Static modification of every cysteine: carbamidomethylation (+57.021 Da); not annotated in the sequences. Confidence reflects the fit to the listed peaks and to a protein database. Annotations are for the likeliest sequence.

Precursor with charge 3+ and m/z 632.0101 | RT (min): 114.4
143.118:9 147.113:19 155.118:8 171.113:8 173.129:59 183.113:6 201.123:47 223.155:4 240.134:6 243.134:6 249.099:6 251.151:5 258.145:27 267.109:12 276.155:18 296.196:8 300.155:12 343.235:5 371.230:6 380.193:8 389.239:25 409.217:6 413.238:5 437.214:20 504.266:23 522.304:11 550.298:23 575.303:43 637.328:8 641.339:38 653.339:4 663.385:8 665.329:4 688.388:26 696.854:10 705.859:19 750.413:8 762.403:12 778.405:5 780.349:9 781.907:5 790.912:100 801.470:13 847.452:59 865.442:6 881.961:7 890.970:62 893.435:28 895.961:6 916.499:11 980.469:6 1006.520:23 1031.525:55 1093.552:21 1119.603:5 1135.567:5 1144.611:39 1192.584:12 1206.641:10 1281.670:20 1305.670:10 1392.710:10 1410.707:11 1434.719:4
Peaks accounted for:
147.113 y1 +K
276.155 y2 +E
389.239 y3 +L
504.266 y4 +D
575.303 y5 +A
688.388 y6 +I
801.470 y7 +I
916.499 y8 +D
1031.525 y9 +D
1144.611 y10 +I
1281.670 y11 +H
641.339 y11++
1410.707 y12 +E
705.859 y12++
762.403 y13++ +I
790.912 y14++ +G
847.452 y15++ +I
890.970 y16++ +S
201.123 b2 +LS
371.230 b4 +IG
750.413 b7 +IEH
1093.552 b10 +IDD
1206.641 b11 +I
258.145 y2-H2O
1392.710 y12-H2O
696.854 y12-H2O++
781.907 y14-H2O++
881.961 y16-H2O++
183.113 b2-H2O
296.196 b3-H2O
173.129 a2
343.235 a4
143.118 internal IG-CO
171.113 internal IG
223.155 internal HI-CO
243.134 internal IE
249.099 internal EH-H2O
251.151 internal HI
267.109 internal EH
300.155 internal GIE
380.193 internal IEH
413.238 internal IGIE
437.214 internal GIEH
Peptide call: LSIGIEHIDDIIADLEK, 99%
PTMs: none
Elemental formula: C84H140N20O29
Precursor mass error: -0.5 ppm
Matched intensity: 82%
Bonds covered: 16 of 16
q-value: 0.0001
Neutral mass: 1893.008 Da
Order not shown by the fragments: none

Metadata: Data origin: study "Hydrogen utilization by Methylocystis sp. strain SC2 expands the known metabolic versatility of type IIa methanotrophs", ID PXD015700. This sample is of Methylocystis hydrogenophila origin. Recorded for this sample: strain: SC2; material: cells. Cleaved with trypsin. Data acquired on Q Exactive.